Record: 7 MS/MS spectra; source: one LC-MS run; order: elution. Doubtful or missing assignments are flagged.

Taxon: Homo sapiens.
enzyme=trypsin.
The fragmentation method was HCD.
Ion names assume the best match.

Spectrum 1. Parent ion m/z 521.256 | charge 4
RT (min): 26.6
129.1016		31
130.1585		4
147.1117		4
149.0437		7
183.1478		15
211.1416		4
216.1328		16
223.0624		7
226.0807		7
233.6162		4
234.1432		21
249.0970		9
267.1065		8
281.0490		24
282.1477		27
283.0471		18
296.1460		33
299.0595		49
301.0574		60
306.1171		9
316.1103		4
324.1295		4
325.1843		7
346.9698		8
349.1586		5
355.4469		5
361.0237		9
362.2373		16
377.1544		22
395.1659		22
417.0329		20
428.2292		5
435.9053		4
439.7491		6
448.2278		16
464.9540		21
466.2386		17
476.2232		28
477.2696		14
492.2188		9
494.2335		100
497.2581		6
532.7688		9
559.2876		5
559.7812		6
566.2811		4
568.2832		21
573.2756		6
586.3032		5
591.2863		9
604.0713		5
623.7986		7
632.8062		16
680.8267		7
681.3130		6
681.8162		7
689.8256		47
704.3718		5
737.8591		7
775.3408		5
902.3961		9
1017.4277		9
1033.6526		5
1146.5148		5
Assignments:
| m/z | ion |
|---|---|
| 147.11 | y1 +K |
| 234.14 | y2 +S |
| 362.24 | y3 +K |
| 477.27 | y4 +D |
| 532.77 | y10^2 |
| 568.28 | y11^2 +A |
| 632.81 | y12^2 +E |
| 689.83 | y13^2 +N |
| 267.11 | b2 +EH |
| 324.13 | b3 +G |
| 395.17 | b4 +A |
| 494.23 | b5 +V |
| 591.29 | b6 +P |
| 296.15 | b6^2 |
| 704.37 | b7 +L |
| 129.10 | y1-H2O |
| 216.13 | y2-H2O |
| 559.29 | y11-H2O^2 |
| 559.78 | y11-NH3^2 |
| 623.80 | y12-H2O^2 |
| 680.83 | y13-H2O^2 |
| 681.31 | y13-NH3^2 |
| 737.86 | y14-NH3^2 |
| 249.10 | b2-H2O |
| 306.12 | b3-H2O |
| 377.15 | b4-H2O |
| 476.22 | b5-H2O |
| 573.28 | b6-H2O |
| 466.24 | a5 |
| 183.15 | int. PL-CO |
| 211.14 | int. PL |
| 325.18 | int. PLN |
| 681.82 | y13-NH3^2 M+1 |
Ranking:
#1 EHGAVPLNEATRASGDDKSK (0.99)
Cleavages seen: 13 of 19 | Source protein: UBX domain-containing protein 2B (UBXN2B, Q14CS0) | Stretches of unproven order: E1-H2, T11-D16

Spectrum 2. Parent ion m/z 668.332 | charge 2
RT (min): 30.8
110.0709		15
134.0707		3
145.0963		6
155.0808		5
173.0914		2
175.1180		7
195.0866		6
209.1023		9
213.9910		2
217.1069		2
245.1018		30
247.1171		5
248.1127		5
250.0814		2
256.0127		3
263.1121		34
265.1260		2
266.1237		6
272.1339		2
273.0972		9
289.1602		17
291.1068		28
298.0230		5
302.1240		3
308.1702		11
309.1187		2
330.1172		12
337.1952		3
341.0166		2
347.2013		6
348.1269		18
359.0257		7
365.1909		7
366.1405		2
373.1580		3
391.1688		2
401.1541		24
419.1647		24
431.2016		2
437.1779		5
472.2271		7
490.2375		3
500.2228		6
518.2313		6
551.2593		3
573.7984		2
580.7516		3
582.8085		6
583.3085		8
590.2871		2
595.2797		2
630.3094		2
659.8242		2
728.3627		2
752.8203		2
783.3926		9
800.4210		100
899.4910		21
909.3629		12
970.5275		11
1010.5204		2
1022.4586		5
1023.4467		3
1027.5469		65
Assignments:
| m/z | ion |
|---|---|
| 175.12 | y1 +R |
| 347.20 | y3 +AT |
| 590.29 | y5 +NE |
| 800.42 | y7 +PL |
| 899.49 | y8 +V |
| 970.53 | y9 +A |
| 1027.55 | y10 +G |
| 582.81 | y11^2 +H |
| 309.12 | b2 +[Acetyl]-EH |
| 366.14 | b3 +G |
| 437.18 | b4 +A |
| 783.39 | y7-NH3 |
| 1010.52 | y10-NH3 |
| 573.80 | y11-H2O^2 |
| 291.11 | b2-H2O |
| 348.13 | b3-H2O |
| 419.16 | b4-H2O |
| 518.23 | b5-H2O |
| 728.36 | b7-H2O |
| 659.82 | p-NH3^2 |
| 145.10 | int. AT-CO |
| 155.08 | int. AT-H2O |
| 173.09 | int. AT |
| 195.09 | int. HG |
| 266.12 | int. HGA |
| 365.19 | int. HGAV |
| 110.07 | imm. H |
| 583.31 | y11^2 M+1 |
Ranking:
#1 [Acetyl]-EHGAVPLNEATR (0.99)
Cleavages seen: 8 of 11 | Source protein: UBX domain-containing protein 2B (UBXN2B, Q14CS0) | Stretches of unproven order: P6-L7, N8-E9, A10-T11

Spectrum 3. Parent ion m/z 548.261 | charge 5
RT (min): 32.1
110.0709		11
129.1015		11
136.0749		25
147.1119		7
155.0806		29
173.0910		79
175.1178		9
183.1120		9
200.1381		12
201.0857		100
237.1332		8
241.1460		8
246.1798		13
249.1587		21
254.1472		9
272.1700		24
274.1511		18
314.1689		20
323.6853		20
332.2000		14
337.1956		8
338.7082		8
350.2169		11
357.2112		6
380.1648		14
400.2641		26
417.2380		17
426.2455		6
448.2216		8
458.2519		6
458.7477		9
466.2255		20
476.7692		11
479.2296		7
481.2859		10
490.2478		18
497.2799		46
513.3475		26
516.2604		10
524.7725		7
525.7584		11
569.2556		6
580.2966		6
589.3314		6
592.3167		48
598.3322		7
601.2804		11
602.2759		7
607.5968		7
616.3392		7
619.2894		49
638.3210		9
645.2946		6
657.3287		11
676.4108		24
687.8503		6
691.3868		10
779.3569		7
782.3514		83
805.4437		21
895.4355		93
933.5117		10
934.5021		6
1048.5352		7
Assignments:
| m/z | ion |
|---|---|
| 175.12 | y1 +R |
| 272.17 | y2 +P |
| 400.26 | y3 +K |
| 513.35 | y4 +I |
| 676.41 | y5 +Y |
| 338.71 | y5^2 |
| 933.51 | y7 +QE |
| 1048.54 | y8 +D |
| 524.77 | y8^2 |
| 657.33 | y10^2 +HQ |
| 779.36 | y12^2 +ED |
| 350.22 | b3 +LVH |
| 592.32 | b6 +GGQ |
| 691.39 | b7 +V |
| 458.25 | y7-H2O^2 |
| 458.75 | y7-NH3^2 |
| 516.26 | y8-NH3^2 |
| 380.16 | int. HGGQ |
| 110.07 | imm. H |
| 136.07 | imm. Y |
Ranking:
#1 LVHGGQVNLDM[Oxidation]EDHQDQEYIKPR (0.99)
Cleavages seen: 12 of 22 | Source protein: UBX domain-containing protein 2B (UBXN2B, Q14CS0) | Stretches of unproven order: L1-H3, G4-Q6, N8-M11, E12-D13, H14-Q15, Q17-E18

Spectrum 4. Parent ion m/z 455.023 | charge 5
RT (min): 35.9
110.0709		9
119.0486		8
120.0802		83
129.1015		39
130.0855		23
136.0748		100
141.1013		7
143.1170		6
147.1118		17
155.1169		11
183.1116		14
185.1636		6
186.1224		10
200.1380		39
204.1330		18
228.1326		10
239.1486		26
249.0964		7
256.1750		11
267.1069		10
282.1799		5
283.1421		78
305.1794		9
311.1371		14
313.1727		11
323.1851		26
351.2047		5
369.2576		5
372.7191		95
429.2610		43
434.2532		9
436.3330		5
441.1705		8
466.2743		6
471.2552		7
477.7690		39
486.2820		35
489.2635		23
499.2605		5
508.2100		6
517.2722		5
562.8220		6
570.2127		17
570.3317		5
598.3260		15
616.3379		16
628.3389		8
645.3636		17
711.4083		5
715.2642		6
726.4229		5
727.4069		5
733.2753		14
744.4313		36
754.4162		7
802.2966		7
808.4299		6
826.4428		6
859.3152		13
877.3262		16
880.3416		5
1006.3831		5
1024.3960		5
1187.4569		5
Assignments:
| m/z | ion |
|---|---|
| 147.11 | y1 +K |
| 204.13 | y2 +G |
| 305.18 | y3 +T |
| 489.26 | y5 +PS |
| 645.36 | y6 +R |
| 323.19 | y6^2 |
| 744.43 | y7 +V |
| 372.72 | y7^2 |
| 429.26 | y8^2 +I |
| 486.28 | y9^2 +N |
| 311.14 | b2 +FY |
| 880.34 | b7 |
| 1187.46 | b10 +YSG |
| 129.10 | y1-H2O |
| 130.09 | y1-NH3 |
| 186.12 | y2-H2O |
| 471.26 | y5-H2O |
| 628.34 | y6-NH3 |
| 726.42 | y7-H2O |
| 727.41 | y7-NH3 |
| 477.77 | y9-NH3^2 |
| 562.82 | y11-NH3^2 |
| 283.14 | a2 |
| 200.14 | int. LN-CO |
| 228.13 | int. LN |
| 249.10 | int. EH-H2O |
| 256.18 | int. VR |
| 267.11 | int. EH |
| 369.26 | int. IVR |
| 441.17 | int. SSEH |
| 110.07 | imm. H |
| 120.08 | imm. F |
| 136.07 | imm. Y |
Ranking:
#1 FYSSEHEYSGLNIVRPSTGK (0.99)
Cleavages seen: 11 of 19 | Source protein: UBX domain-containing protein 2B (UBXN2B, Q14CS0) | Stretches of unproven order: F1-Y2, S3-E7, Y8-G10, P16-S17

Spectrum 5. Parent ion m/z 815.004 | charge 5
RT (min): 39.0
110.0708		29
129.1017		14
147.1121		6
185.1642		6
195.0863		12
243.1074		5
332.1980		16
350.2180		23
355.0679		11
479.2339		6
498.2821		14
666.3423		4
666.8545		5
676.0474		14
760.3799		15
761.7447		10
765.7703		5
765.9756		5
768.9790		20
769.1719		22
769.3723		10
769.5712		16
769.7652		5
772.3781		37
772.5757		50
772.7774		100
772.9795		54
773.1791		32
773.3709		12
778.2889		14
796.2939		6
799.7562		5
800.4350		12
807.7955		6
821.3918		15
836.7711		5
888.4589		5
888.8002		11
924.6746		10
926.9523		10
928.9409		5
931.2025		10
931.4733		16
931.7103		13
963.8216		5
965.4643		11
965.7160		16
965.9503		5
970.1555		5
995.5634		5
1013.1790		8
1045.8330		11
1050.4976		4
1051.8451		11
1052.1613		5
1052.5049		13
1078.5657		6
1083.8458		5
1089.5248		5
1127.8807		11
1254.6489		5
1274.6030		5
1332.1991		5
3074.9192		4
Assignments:
| m/z | ion |
|---|---|
| 147.11 | y1 +K |
| 332.20 | y3 +GQ |
| 1254.65 | y11 |
| 761.74 | y19^3 |
| 1332.20 | y22^2 +HQD |
| 888.46 | y22^3 |
| 1051.85 | y26^3 |
| 1089.52 | y27^3 +L |
| 772.58 | y33^5 |
| 350.22 | b3 +LVH |
| 773.37 | b14^2 |
| 1274.60 | b22^2 |
| 129.10 | y1-H2O |
| 185.16 | a2 |
| 110.07 | imm. H |
| 772.78 | y33^5 M+1 |
| 772.98 | y33^5 M+2 |
| 773.18 | y33^5 M+3 |
| 888.80 | y22^3 M+1 |
Ranking:
#1 LVHGGQVNLDMEDHQDQ[Deamidated]EYIKPRLRFKAFSGEGQK (0.30)
#2 LVHGGQVNLDMEDHQ[Deamidated]DQEYIKPRLRFKAFSGEGQK (0.30)
#3 LVHGGQVN[Deamidated]LDMEDHQDQEYIKPRLRFKAFSGEGQK (0.10)
#4 LVHGGQ[Deamidated]VNLDMEDHQDQEYIKPRLRFKAFSGEGQK (0.10)
The site of the modification is ambiguous.

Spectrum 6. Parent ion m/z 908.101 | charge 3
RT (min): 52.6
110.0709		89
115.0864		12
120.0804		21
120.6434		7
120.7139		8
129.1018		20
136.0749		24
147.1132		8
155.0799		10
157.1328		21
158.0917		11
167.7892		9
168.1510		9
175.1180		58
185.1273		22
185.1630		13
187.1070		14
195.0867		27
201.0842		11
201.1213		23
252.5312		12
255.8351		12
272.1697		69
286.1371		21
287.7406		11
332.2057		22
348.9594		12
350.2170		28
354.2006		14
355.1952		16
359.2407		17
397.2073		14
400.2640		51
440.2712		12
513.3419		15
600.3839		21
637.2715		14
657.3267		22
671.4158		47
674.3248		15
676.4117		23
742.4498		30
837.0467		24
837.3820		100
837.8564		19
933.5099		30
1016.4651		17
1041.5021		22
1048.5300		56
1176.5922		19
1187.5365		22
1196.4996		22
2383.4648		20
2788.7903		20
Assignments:
| m/z | ion |
|---|---|
| 175.12 | y1 +R |
| 272.17 | y2 +P |
| 400.26 | y3 +K |
| 513.34 | y4 +I |
| 676.41 | y5 +Y |
| 933.51 | y7 +QE |
| 1048.53 | y8 +D |
| 1176.59 | y9 +Q |
| 657.33 | y10^2 +H |
| 837.05 | y21^3 |
| 350.22 | b3 +LVH |
| 837.38 | b15^2 |
| 158.09 | y1-NH3 |
| 332.21 | b3-H2O |
| 185.16 | a2 |
| 195.09 | int. HG |
| 110.07 | imm. H |
| 136.07 | imm. Y |
Ranking:
#1 LVHGGQVNLDMEDHQDQEYIKPR at M+1 (0.90)
Cleavages seen: 11 of 22 | Source protein: UBX domain-containing protein 2B (UBXN2B, Q14CS0) | Stretches of unproven order: L1-V2, G4-D13, Q17-E18

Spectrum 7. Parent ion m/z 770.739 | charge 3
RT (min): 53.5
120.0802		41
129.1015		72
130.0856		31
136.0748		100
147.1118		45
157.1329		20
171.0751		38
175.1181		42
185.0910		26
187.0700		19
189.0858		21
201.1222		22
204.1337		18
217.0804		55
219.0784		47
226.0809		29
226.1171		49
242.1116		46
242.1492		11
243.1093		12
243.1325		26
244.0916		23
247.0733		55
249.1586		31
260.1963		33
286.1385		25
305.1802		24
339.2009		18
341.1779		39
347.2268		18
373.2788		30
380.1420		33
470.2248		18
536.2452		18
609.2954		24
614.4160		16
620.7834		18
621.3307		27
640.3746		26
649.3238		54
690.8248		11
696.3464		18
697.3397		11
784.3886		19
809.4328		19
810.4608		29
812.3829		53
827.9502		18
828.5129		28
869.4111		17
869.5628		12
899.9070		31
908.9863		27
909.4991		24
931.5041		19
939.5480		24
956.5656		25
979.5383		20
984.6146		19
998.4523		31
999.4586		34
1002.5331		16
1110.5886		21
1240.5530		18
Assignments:
| m/z | ion |
|---|---|
| 147.11 | y1 +K |
| 260.20 | y2 +L |
| 373.28 | y3 +L |
| 614.42 | y5 +QI |
| 828.51 | y7 +DV |
| 956.57 | y8 +Q |
| 536.25 | b4 |
| 649.32 | b5 +I |
| 812.38 | b6 +Y |
| 869.41 | b7 +G |
| 998.45 | b8 +E |
| 1240.55 | b10 +NQ |
| 620.78 | b10^2 |
| 129.10 | y1-H2O |
| 130.09 | y1-NH3 |
| 939.55 | y8-NH3 |
| 621.33 | a5 |
| 380.14 | int. SEY |
| 136.07 | imm. Y |
| 999.46 | b8 M+1 |
Ranking:
#1 RSEYIYGENQLQDVQILLK at M+1 (0.90)
Cleavages seen: 12 of 18 | Source protein: UBX domain-containing protein 2B (UBXN2B, Q14CS0) | Stretches of unproven order: R1-Y4, N9-Q10, D13-V14, Q15-I16